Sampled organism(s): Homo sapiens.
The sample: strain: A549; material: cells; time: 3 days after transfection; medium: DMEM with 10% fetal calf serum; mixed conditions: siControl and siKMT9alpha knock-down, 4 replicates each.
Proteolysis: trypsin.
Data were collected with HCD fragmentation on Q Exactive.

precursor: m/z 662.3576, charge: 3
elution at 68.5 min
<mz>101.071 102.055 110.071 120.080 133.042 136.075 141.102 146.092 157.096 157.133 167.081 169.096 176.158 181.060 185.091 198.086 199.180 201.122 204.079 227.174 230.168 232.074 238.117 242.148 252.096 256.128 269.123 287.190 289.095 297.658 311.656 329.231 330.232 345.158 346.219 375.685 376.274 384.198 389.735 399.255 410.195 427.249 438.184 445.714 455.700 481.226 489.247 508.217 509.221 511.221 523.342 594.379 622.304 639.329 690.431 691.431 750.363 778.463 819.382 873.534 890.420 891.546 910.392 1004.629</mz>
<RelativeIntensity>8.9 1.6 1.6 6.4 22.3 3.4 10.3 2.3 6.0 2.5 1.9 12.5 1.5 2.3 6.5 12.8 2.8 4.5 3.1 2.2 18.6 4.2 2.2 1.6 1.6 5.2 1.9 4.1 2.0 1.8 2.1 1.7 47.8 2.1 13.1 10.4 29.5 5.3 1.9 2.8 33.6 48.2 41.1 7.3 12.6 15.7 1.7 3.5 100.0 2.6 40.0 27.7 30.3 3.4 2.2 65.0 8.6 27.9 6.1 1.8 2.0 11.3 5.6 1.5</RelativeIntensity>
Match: (tmt)-GC(triox)ALQC(cam)AILSPAFK(tmt)
Est. probability: 90%
Not ruled out: nothing close
Chemical formula: C81[13C]8H147N19[15N]2O25S2 | Observed mass: 1984.051 Da | Order not fixed by the main ion series: none
Fragment assignments: 376.274: y1 +K(tmt), 523.342: y2 +F, 594.379: y3 +A, 691.431: y4 +P, 346.219: y4++, 778.463: y5 +S, 389.735: y5++, 891.546: y6 +L, 1004.629: y7 +I, 287.190: b1 +(tmt)-G, 438.184: b2 +C(triox), 509.221: b3 +A, 622.304: b4 +L, 750.363: b5 +Q, 910.392: b6 +C(cam), 873.534: y6-H2O, 481.226: a3, 141.102: internal PA-CO, 157.096: internal SP-CO, 167.081: internal SP-H2O, 169.096: internal PA, 185.091: internal SP, 199.180: internal IL-CO, 201.122: internal LS, 204.079: internal C(cam)A-CO, 227.174: internal IL, 232.074: internal C(cam)A, 238.117: internal SPA-H2O, 242.148: internal LQ, 256.128: internal SPA, 289.095: internal QC(cam), 345.158: internal C(cam)AI, 101.071: immonium Q, 120.080: immonium F, 133.042: immonium C(cam), 230.168: intact tag